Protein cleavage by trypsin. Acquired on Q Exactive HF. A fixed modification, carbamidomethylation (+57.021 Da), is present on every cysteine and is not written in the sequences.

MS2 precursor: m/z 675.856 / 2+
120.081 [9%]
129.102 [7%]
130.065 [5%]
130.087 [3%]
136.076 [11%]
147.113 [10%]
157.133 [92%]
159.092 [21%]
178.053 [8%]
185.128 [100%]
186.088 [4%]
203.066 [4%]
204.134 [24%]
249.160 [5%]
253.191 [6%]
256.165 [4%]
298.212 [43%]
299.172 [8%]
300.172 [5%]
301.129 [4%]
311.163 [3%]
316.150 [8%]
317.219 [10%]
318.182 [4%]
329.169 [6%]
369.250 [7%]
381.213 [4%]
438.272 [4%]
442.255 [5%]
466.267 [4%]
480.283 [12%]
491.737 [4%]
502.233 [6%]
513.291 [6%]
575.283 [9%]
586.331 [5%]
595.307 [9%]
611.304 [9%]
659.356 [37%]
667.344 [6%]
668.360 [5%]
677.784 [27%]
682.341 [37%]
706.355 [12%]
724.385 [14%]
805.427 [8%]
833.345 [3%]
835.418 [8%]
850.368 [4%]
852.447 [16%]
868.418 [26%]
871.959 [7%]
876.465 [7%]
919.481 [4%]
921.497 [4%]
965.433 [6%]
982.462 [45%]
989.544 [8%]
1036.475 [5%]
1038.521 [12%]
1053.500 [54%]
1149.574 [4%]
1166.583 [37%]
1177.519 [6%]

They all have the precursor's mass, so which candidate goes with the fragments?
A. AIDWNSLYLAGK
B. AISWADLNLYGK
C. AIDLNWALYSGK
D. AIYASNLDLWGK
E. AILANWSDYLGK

Option E, AILANWSDYLGK. Matched b and y ions per candidate: 4 for A, 5 for B, 4 for C, 4 for D and 14 for E.

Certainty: 99%
Labelled peaks:
y1-H2O+	129.102
y1-NH3+	130.087
immonium Y	136.076
y1+	147.113
a2+	157.133
immonium W	159.092
b2+	185.128
AN internal	186.088
SD internal	203.066
y2+	204.134
b3+	298.212
LAN internal	299.172
NW internal	301.129
y3+	317.219
b4+	369.250
b5-NH3+	466.267
y4+	480.283
y8++	491.737
y10-NH3++	575.283
y5+	595.307
prec-NH3++	667.344
y6+	682.341
y7+	868.418
y8-NH3+	965.433
y8+	982.462
y9-NH3+	1036.475
y9+	1053.500
y10+	1166.583